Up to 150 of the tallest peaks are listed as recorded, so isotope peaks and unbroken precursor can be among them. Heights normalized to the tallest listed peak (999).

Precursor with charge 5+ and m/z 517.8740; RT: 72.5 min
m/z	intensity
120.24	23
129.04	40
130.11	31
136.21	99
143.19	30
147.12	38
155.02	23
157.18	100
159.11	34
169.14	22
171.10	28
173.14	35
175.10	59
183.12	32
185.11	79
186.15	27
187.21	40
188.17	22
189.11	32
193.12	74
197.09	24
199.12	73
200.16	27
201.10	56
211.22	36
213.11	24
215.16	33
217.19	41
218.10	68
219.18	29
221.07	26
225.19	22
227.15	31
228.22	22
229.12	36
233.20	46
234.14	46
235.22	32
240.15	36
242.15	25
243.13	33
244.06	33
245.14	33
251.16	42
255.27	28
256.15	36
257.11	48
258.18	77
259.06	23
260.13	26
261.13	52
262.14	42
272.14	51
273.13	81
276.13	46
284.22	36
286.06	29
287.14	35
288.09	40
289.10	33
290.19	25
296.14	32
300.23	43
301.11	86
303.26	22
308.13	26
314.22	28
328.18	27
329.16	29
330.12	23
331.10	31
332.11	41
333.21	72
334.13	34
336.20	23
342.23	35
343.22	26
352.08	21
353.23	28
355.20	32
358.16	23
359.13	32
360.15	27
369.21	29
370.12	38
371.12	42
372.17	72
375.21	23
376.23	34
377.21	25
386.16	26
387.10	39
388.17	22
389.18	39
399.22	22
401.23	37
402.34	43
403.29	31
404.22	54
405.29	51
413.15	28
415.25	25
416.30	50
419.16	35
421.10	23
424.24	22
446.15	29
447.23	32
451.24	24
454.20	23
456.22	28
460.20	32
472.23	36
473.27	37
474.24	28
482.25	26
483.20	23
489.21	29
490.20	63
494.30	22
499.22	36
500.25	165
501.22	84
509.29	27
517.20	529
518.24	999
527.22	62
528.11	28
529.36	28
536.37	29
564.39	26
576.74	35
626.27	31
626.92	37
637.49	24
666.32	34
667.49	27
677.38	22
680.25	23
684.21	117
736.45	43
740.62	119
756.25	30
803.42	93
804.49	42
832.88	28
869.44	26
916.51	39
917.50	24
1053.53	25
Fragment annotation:
y1+ +R: 175.10
y2+ +Q: 303.26
y3+ +L: 416.30
y4+ +I: 529.36
y5+ +H: 666.32
y6+ +H: 803.42
y7+ +L: 916.51
y8+ +H: 1053.53
y11++ +DVV: 684.21
y12++ +L: 740.62
b2+ +GY: 221.07
b3+ +S: 308.13
b6+ +EQD: 680.25
y1-H2O+: 157.18
a2+: 193.12
imm Y: 136.21
y6+ M+1: 804.49
y7+ M+1: 917.50
Shortlist: {"GYSEQDLEAILDVVHLHHILQR": "near certain, 99%"}
Mods: none
Theoretical neutral mass: 2584.3398 Da
Precursor error: -2.4 ppm
Explained intensity: 14%
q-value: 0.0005
Source protein: ATP-binding cassette sub-family D member 1 (ABCD1, P33897)
Measured neutral mass: 2584.334 Da

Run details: The sample was taken from Homo sapiens. Digestion: trypsin. Tandem mass spectra were obtained on Q Exactive HF by means of HCD fragmentation. Fragment masses are of low resolution, good to about 0.5 m/z.